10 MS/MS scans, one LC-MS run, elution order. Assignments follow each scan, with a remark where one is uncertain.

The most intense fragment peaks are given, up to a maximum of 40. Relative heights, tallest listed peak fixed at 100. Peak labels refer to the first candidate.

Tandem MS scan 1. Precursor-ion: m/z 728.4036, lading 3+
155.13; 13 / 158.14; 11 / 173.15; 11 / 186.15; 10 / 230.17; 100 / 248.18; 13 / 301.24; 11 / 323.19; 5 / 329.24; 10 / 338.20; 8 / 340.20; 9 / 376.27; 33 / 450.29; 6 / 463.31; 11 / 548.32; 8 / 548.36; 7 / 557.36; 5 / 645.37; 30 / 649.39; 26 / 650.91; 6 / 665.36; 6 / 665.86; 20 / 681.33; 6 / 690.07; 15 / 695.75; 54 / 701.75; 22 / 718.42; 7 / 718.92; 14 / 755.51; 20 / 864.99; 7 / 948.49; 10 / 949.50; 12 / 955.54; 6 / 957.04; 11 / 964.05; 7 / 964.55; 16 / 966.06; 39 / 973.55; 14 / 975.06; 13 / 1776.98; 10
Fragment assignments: 230.17 tag ion, 301.24 a1, 329.24 b1, 376.27 y1, 463.31 y2, 649.39 y3, 665.36 y9++, 665.86 y9++ 13C, 681.33 int. PQRPSD, 718.42 b9-H3PO4++, 718.92 b9-H3PO4++ 13C, 755.51 b3-H3PO4, 948.49 y6, 949.50 y6 13C
Top candidate: (tmt)-VK(tmt)S(ph)PQRPSDWSK(tmt) at M+1
Estimated probability: 0.99
Next best: none
PTMs: a TMT 6/10/11-plex tag on the N-terminus, a TMT 6/10/11-plex tag on K2, phosphorylation on S3 and a TMT 6/10/11-plex tag on K12
Matched intensity: 45%
Cleavages seen: 6 of 11
Protein: Telomere-associated protein RIF1 (RIF1, Q5UIP0)
Residues: 780-791
Neutral mass: 2182.189 Da (M+1 peak)

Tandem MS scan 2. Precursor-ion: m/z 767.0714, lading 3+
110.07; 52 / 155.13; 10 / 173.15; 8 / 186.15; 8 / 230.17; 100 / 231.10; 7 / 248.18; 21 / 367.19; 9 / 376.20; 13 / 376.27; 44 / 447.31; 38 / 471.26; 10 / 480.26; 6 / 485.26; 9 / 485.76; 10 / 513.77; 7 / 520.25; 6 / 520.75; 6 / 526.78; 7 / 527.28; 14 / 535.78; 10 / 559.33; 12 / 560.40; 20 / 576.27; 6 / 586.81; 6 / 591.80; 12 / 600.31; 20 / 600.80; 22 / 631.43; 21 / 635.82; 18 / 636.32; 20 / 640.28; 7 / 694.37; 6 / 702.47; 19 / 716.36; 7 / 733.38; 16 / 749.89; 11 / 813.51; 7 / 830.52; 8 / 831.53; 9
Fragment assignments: 110.07 Imm-H, 230.17 tag ion, 231.10 int. TE, 367.19 b4-H3PO4++, 376.27 y1, 447.31 y2, 485.26 b6-H3PO4++, 485.76 b6-H3PO4++ 13C, 535.78 b7-H3PO4++, 560.40 y3, 600.31 b8-H3PO4++, 600.80 b8-H3PO4++ 13C, 631.43 y4, 635.82 b9-H3PO4++, 636.32 b9-H3PO4++ 13C, 640.28 b8-H2O++, 702.47 y5, 733.38 b4-H3PO4, 813.51 y6-NH3, 830.52 y6, 831.53 y6 13C
Top candidate: (tmt)-YRS(ph)DVHTEAVQAALAK(tmt) at M+2
Estimated probability: 0.95
Next best: none
PTMs: a TMT 6/10/11-plex tag on the N-terminus, phosphorylation on S3 and a TMT 6/10/11-plex tag on K16
Matched intensity: 73%
Cleavages seen: 6 of 15
Protein: Disco-interacting protein 2 homolog C (DIP2C, Q9Y2E4)
Residues: 87-102
Neutral mass: 2298.192 Da (M+2 peak)

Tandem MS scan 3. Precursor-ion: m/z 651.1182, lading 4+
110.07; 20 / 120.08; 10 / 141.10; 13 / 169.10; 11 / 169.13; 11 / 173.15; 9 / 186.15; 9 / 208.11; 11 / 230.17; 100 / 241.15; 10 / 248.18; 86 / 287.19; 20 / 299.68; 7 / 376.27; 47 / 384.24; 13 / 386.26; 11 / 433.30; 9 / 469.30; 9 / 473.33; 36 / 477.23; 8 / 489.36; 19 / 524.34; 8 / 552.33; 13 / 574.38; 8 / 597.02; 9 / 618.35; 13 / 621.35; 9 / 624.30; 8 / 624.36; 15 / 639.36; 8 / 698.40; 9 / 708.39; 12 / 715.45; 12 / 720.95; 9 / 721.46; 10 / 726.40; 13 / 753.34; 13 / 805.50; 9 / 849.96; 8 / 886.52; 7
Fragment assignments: 120.08 Imm-F, 230.17 tag ion, 287.19 b1, 376.27 y1, 384.24 b2, 473.33 y2, 524.34 a4, 552.33 b4, 574.38 y3, 621.35 b5-H2O, 639.36 b5, 698.40 a6, 708.39 b6-H2O, 720.95 y9-H3PO4++, 721.46 y9-H3PO4++ 13C, 726.40 b6
Top candidate: (tmt)-GPPASSPAPAPK(tmt)FS(ph)PVTPK(tmt) at M+1
Estimated probability: 0.90
Next best: (tmt)-GPPASSPAPAPK(tmt)FSPVT(ph)PK(tmt) at M+1 0.05
Localization is not certain.
PTMs: a TMT 6/10/11-plex tag on the N-terminus, a TMT 6/10/11-plex tag on K12, phosphorylation on S14 and a TMT 6/10/11-plex tag on K19
Matched intensity: 49%
Cleavages seen: 8 of 18
Protein: Zyxin (ZYX, Q15942)
Residues: 254-272
Neutral mass: 2600.444 Da (M+1 peak)

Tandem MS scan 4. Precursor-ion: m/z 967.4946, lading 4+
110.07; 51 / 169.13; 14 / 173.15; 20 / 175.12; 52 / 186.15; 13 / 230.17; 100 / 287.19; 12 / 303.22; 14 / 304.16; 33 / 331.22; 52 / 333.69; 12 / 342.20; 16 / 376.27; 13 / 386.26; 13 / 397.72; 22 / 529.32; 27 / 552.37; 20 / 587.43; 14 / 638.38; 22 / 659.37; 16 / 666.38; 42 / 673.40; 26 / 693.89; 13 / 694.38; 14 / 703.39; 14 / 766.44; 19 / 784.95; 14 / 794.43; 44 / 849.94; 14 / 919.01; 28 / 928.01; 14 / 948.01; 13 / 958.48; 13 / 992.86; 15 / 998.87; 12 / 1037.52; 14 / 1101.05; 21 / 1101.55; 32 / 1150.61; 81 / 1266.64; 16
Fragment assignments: 110.07 Imm-H, 175.12 y1, 230.17 tag ion, 303.22 a1, 304.16 y2, 331.22 b1, 333.69 b4++, 397.72 b5++, 529.32 b3, 552.37 int. PPK(tmt), 638.38 a4, 666.38 b4, 673.40 b8++, 766.44 a5, 784.95 b11-H3PO4++, 794.43 b5, 1037.52 y8, 1101.05 y19++, 1101.55 y19++ 13C, 1150.61 y9
Top candidate: (tmt)-TPTHQPPK(tmt)PGS(ph)PGRPAC(cam)PLSN(deam)LLLQSYEER
Estimated probability: 0.85
Next best: none
PTMs: a TMT 6/10/11-plex tag on the N-terminus, a TMT 6/10/11-plex tag on K8, phosphorylation on S11, carbamidomethylation on C17 and deamidation on N21
Matched intensity: 70%
Cleavages seen: 10 of 29
Protein: Coiled-coil domain-containing protein 97 (CCDC97, Q96F63)
Residues: 202-231
Neutral mass: 3865.949 Da

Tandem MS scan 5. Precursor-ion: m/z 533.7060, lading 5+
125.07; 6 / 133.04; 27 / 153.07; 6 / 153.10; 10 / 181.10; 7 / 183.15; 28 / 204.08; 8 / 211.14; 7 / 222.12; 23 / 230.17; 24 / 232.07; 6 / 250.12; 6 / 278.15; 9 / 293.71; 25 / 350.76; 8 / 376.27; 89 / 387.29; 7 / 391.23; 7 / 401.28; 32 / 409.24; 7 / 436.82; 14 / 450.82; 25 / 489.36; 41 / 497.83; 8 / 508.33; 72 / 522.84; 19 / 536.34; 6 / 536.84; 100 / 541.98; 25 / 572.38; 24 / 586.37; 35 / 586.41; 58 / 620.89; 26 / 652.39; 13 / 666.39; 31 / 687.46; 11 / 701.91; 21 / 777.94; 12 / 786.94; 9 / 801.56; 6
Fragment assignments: 133.04 Imm-C(cam), 183.15 int. PL-CO, 204.08 int. C(cam)A-CO, 211.14 int. PL, 230.17 tag ion, 232.07 int. C(cam)A, 293.71 y3++, 350.76 b2++, 376.27 y1, 401.28 b3++, 409.24 int. TPPL, 450.82 b4++, 489.36 y2, 497.83 y7++, 508.33 b5++, 536.84 b6++, 586.37 b7++, 586.41 y3, 666.39 b8++, 687.46 y4, 701.91 b9++, 786.94 b11-H3PO4++, 801.56 b3
Top candidate: (tmt)-K(tmt)LTVN(deam)GVC(cam)AS(ph)TPPLTPIK(tmt)
Estimated probability: 0.90
Next best: none
PTMs: a TMT 6/10/11-plex tag on the N-terminus, a TMT 6/10/11-plex tag on K1, deamidation on N5, carbamidomethylation on C8, phosphorylation on S10 and a TMT 6/10/11-plex tag on K18
Matched intensity: 76%
Cleavages seen: 13 of 17
Protein: ERBB receptor feedback inhibitor 1 (ERRFI1, Q9UJM3)
Residues: 117-134
Neutral mass: 2663.494 Da

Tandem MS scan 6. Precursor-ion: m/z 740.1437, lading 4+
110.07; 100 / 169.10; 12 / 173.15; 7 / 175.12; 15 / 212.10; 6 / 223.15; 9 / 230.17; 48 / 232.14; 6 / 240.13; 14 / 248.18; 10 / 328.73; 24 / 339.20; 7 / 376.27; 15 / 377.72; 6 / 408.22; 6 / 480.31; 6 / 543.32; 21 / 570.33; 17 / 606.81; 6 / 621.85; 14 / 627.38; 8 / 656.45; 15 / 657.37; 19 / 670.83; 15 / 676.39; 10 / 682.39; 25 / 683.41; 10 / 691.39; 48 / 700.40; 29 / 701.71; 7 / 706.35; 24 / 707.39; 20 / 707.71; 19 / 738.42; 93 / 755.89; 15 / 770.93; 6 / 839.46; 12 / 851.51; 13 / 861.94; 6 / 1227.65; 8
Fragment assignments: 110.07 Imm-H, 169.10 int. PA, 175.12 y1, 230.17 tag ion, 232.14 y2, 240.13 int. APA, 328.73 b2-H3PO4++, 339.20 int. PAAV, 377.72 b2++, 408.22 int. PAPAA, 570.33 y6, 606.81 b6++, 621.85 b7-H3PO4++, 656.45 b2-H3PO4, 657.37 b8-H3PO4++, 670.83 b7++, 706.35 b8++, 738.42 y8, 755.89 b9++, 770.93 b10-H3PO4++, 851.51 y9
Top candidate: (tmt)-K(tmt)S(ph)PTMEQAVQTASAHLPAPAAVGR at M+1
Estimated probability: 0.90
Next best: none
PTMs: a TMT 6/10/11-plex tag on the N-terminus, a TMT 6/10/11-plex tag on K1 and phosphorylation on S2
Matched intensity: 63%
Cleavages seen: 10 of 23
Protein: Protein LSM14 homolog A (LSM14A, Q8ND56)
Residues: 191-214
Neutral mass: 2956.546 Da (M+1 peak)

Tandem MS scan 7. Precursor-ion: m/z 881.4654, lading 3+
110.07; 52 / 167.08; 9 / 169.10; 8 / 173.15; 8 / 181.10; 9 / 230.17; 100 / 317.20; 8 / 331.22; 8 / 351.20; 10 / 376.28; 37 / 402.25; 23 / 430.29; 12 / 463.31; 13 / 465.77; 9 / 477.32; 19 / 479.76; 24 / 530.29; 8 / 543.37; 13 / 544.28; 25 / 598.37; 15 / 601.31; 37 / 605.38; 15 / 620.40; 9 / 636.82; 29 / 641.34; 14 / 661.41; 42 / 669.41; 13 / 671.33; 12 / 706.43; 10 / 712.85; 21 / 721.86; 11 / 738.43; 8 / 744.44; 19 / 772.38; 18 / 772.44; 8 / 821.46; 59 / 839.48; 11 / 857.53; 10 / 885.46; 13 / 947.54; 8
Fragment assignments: 110.07 Imm-H, 230.17 tag ion, 317.20 b1, 376.28 y1, 430.29 b2, 463.31 y2, 479.76 b6++, 543.37 b3, 544.28 b7++, 601.31 b8++, 636.82 b9++, 661.41 y4, 671.33 b10-H2O++, 706.43 b4, 721.86 b11-H2O++, 744.44 y5-H3PO4, 821.46 b5, 857.53 y6-H3PO4
Top candidate: (tmt)-SLLYDHENASTLILT(ph)PTSK(tmt) at M+1
Estimated probability: 0.75
Next best: (tmt)-SLLYDHENAS(ph)TLILTPTSK(tmt) at M+1 0.20
Localization is not certain.
Protein: Breast cancer type 2 susceptibility protein (BRCA2, P51587)
Residues: 758-776
Neutral mass: 2641.374 Da (M+1 peak)

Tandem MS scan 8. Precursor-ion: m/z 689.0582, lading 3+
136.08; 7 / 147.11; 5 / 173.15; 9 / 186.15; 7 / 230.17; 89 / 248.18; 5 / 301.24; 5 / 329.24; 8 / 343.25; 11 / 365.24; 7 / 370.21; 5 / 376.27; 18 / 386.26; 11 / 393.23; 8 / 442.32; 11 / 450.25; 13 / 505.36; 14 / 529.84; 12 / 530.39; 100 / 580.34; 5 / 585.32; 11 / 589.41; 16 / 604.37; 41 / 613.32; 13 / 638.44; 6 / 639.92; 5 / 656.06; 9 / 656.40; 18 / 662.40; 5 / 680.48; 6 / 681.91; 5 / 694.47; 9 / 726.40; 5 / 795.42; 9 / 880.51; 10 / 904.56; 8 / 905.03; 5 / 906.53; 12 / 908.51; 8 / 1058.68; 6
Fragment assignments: 136.08 Imm-Y, 230.17 tag ion, 365.24 a1, 376.27 y1, 393.23 b1, 450.25 b2, 529.84 y5++, 585.32 a3, 604.37 y3, 613.32 b3, 656.06 precursor-H3PO4+++, 656.40 precursor-H3PO4+++ 13C, 681.91 b8-H3PO4++, 726.40 b4, 795.42 b5-H3PO4, 908.51 b6-H3PO4, 1058.68 y5
Top candidate: (tmt)-YGYLS(ph)LPK(tmt)PMK(tmt) at M+1
Estimated probability: 0.99
Next best: none
PTMs: a TMT 6/10/11-plex tag on the N-terminus, phosphorylation on S5, a TMT 6/10/11-plex tag on K8 and a TMT 6/10/11-plex tag on K11
Matched intensity: 50%
Cleavages seen: 7 of 10
Protein: Alpha-catulin (CTNNAL1, Q9UBT7)
Residues: 534-544
Neutral mass: 2064.153 Da (M+1 peak)

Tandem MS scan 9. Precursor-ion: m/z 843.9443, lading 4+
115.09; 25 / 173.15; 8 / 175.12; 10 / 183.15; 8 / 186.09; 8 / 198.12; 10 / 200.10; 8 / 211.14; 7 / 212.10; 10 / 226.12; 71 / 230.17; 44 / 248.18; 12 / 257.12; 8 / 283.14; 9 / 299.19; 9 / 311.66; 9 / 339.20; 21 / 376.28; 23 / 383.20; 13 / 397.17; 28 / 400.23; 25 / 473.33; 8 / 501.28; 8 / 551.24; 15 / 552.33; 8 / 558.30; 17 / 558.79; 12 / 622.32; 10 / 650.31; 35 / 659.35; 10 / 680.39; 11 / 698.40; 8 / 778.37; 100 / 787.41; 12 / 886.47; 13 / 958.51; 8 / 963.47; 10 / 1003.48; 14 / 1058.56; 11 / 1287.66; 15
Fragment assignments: 175.12 y1, 186.09 int. GGA, 198.12 int. QP-CO, 200.10 int. AQ, 226.12 int. QP, 230.17 tag ion, 257.12 int. GGAA, 339.20 int. PQL, 383.20 y3-NH3, 397.17 b1, 400.23 y3, 501.28 y4, 551.24 b3, 552.33 b4-H3PO4, 558.30 y5, 622.32 a4, 650.31 b4, 659.35 y6, 680.39 b5-H3PO4, 778.37 b5, 787.41 y7, 886.47 y8, 1003.48 b7, 1058.56 y10, 1287.66 y13
Top candidate: (tmt)-S(ph)PGVQPQLVLGGAAQTASLGTATAVQTGTPQR at M+1
Estimated probability: 0.90
Next best: none
PTMs: a TMT 6/10/11-plex tag on the N-terminus and phosphorylation on S1
Matched intensity: 76%
Cleavages seen: 14 of 31
Protein: Transcription initiation factor TFIID subunit 4 (TAF4, O00268)
Residues: 543-574
Neutral mass: 3371.748 Da (M+1 peak)

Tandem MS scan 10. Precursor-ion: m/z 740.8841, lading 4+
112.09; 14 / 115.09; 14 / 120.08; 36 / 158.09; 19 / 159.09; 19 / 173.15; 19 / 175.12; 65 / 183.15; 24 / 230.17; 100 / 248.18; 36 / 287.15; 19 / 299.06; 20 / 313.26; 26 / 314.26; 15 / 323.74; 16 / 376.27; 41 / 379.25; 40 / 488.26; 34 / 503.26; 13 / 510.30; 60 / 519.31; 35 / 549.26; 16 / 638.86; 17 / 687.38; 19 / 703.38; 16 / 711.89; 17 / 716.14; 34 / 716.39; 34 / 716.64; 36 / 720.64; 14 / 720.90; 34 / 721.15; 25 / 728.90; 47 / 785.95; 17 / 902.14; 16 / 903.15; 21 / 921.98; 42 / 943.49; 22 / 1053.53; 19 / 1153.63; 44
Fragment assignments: 112.09 Imm-R-NH3, 120.08 Imm-F, 158.09 y1-NH3, 159.09 Imm-W, 175.12 y1, 230.17 tag ion, 379.25 b3-H3PO4++, 503.26 y4, 510.30 b5-H3PO4++, 638.86 b7-H3PO4++, 687.38 y6, 703.38 b8-H3PO4++, 716.14 precursor-H3PO4++++, 716.39 precursor-H3PO4++++ 13C, 716.64 precursor-H3PO4++++ 13C2, 728.90 y12++, 921.98 y15++, 943.49 y8, 1153.63 y10
Top candidate: (tmt)-S(ph)K(tmt)TFDWAEFRPIQQALAQER at M+1
Estimated probability: 0.50
Next best: (tmt)-SK(tmt)T(ph)FDWAEFRPIQQALAQER at M+1 0.40
Localization is not certain.
Protein: Myosin phosphatase Rho-interacting protein (MPRIP, Q6WCQ1)
Residues: 540-559
Neutral mass: 2959.507 Da (M+1 peak)

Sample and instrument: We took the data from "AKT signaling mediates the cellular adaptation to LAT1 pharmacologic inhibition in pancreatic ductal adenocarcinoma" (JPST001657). The biological material was derived from Homo sapiens. The study asks how pancreatic cancer cells adapt to pharmacologic inhibition of the amino acid transporter LAT1. MIA PaCa-2 cells were treated with the LAT1 inhibitor JPH203, and a second experiment combined it with the AKT inhibitor MK-2206. Each experiment is one TMT-multiplexed set: the phosphoproteomics set was enriched by IMAC and run as several fractions, and the combination set was run as two runs. The peptides come from proteins digested with trypsin. Instrument used: Q Exactive.